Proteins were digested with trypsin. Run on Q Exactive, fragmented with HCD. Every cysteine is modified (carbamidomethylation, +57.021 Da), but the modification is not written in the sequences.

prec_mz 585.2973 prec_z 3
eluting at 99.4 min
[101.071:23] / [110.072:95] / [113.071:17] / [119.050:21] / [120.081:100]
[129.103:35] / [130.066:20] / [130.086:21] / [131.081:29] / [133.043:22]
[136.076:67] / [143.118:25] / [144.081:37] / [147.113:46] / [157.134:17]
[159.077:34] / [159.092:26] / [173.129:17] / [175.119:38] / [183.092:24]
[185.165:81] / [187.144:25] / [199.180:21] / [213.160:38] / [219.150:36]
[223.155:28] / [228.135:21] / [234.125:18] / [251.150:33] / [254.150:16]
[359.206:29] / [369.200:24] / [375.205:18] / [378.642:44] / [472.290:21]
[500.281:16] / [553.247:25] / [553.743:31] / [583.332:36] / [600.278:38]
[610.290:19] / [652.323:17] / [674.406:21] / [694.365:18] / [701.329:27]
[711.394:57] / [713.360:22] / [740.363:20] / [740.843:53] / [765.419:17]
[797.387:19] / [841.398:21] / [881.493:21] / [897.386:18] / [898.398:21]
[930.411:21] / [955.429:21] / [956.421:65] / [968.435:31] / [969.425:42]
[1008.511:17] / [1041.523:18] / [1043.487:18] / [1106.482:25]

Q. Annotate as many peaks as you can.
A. 175.119 = y1 +R | 369.200 = y3 +GH | 583.332 = y5 +TI | 711.394 = y6 +Q | 881.493 = y8 +GI | 1041.523 = y9 +C | 251.150 = b2 +HI | 600.278 = b5 +AN[Deamidated]Y | 713.360 = b6 +I | 930.411 = b8 +CG | 1043.487 = b9 +I | 694.365 = y6-NH3 | 223.155 = a2 | 101.071 = imm(Q) | 110.072 = imm(H) | 133.043 = imm(C(cam)) | 136.076 = imm(Y)

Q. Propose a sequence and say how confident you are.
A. {"HIAN[Deamidated]YICGIQTIGHR": "95%"}

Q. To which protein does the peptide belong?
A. Splicing factor 3B subunit 3 (SF3B3, A0A1D6UPS9, Gallus gallus), residues 985 to 999 (shared; other genes: 1).

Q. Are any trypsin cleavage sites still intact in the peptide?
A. No missed cleavages.